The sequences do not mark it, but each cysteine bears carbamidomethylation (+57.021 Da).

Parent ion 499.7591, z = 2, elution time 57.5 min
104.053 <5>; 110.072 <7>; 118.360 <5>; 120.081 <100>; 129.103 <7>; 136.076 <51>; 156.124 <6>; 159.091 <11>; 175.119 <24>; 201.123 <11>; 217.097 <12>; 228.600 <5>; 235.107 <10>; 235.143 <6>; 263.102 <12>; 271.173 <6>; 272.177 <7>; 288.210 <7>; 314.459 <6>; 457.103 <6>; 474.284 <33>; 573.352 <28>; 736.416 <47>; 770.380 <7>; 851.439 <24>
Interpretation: FDYVWLR
Certainty: firm, 99%
Elemental formula: C50H67N11O11 | Monoisotopic mass: 997.5022 Da | Mass error: +1.5 ppm | Bond coverage: 5 of 6 | Source protein: Trimethyllysine dioxygenase, mitochondrial (TMLHE, Q9NVH6) | Protein's organism: Homo sapiens | Measured neutral mass: 997.504 Da | Order not fixed by the main ion series: W5-L6
Labelled peaks: imm(F) (120.081), imm(Y) (136.076), imm(W) (159.091), y1 (175.119), a2 (235.107), b2 (263.102), y3 (474.284), y4 (573.352), y5 (736.416), y6 (851.439)

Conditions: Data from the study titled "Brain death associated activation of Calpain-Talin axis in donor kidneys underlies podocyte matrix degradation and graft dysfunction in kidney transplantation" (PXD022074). The sample under study is from Homo sapiens. The sample: run type: fraction series; material: kidney cortex biopsy, pooled; fraction: gel slice 15. Proteins were cut into peptides with trypsin. Instrument: Q Exactive HF.